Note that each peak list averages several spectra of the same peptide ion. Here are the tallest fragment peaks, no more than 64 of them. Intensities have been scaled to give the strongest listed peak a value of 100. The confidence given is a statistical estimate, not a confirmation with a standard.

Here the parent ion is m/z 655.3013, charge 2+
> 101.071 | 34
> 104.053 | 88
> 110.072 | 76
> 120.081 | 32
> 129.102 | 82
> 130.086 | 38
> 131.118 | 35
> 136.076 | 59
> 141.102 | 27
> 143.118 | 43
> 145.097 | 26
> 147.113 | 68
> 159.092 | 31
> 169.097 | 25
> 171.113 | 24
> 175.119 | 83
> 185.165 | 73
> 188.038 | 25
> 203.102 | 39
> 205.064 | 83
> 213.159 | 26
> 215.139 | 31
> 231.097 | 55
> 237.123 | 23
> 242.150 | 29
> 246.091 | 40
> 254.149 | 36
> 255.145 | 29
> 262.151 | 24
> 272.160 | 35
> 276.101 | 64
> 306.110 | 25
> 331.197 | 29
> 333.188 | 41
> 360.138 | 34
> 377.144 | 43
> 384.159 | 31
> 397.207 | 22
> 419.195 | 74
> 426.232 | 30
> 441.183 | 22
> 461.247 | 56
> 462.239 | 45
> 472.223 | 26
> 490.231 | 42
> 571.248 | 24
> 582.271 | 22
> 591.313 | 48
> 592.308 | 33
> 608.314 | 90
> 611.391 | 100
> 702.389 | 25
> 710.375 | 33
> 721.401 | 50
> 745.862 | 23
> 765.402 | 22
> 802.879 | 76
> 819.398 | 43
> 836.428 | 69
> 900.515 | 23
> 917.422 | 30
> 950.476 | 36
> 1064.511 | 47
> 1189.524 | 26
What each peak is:
101.071	immonium Q
104.053	immonium M
120.081	immonium F
175.119	y1
246.091	b2
262.151	y2
333.188	y3
360.138	b3
461.247	y4
490.231	int(NDLF)
608.314	y5
721.401	y6
819.398	y7-NH3
836.428	y7
950.476	y8
1064.511	y9
Leading candidate: MNNNDLFQASR (0.99)
Modified residues: none
Elemental formula: C53H84N18O19S
Theoretical neutral mass: 1308.5881 Da
Intensity explained: 30%
Bonds covered: 9 of 10
Protein: Trimethylamine-N-oxide reductase 1 (torA, P33225)
Organism: Escherichia coli
Residues whose order the peaks leave open: M1-N2

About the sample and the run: The sample material stems from Escherichia coli. Peptides were fragmented with HCD.